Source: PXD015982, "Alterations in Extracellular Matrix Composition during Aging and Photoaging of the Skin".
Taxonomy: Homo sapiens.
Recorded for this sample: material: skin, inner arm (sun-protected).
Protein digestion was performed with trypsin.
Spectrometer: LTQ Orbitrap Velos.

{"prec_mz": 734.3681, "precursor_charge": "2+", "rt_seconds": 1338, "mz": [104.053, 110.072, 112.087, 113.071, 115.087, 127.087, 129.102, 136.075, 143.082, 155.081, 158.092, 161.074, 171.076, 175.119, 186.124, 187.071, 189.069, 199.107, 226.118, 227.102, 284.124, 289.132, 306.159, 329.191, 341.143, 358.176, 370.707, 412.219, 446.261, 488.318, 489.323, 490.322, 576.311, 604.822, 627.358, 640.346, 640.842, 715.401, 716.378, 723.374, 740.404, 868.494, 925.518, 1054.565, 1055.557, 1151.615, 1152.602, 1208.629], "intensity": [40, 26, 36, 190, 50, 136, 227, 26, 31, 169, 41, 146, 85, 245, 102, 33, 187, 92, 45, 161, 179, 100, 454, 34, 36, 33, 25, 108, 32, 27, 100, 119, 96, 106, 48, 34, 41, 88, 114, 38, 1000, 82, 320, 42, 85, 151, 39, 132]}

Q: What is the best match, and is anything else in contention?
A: GMAGPEGKP[Oxidation]GLQGPR
Match confidence: highly likely
Close rivals: n/a

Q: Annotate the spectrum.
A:
740.404 → y7
925.518 → y9
175.119 → y1
189.069 → b2
284.124 → internal GPE
155.081 → internal GP
227.102 → internal PE
1151.615 → y11
161.074 → a2
127.087 → internal GP-28
1208.629 → y12
412.219 → internal PEGK
604.822 → y12^2+
186.124 → internal GK
576.311 → y11^2+
199.107 → internal PE-28
171.076 → internal P[Oxidation]G
868.494 → y8
627.358 → y6
226.118 → internal AGP
1054.565 → y10
158.092 → y1-17
104.053 → immonium M
723.374 → y7-17
112.087 → immonium R-17
341.143 → internal GPEG
329.191 → y3
640.346 → y13^2+
187.071 → internal EG
143.082 → internal P[Oxidation]G-28
370.707 → y7^2+

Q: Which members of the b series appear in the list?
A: b2.

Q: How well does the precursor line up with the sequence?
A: From the calculated m/z, 734.3723, an error of -5.7 ppm follows.

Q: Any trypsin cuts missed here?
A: Count: 0.

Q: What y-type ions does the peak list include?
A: y1, y3, y6, y7, y8, y9, y10, y11, y12 and y13.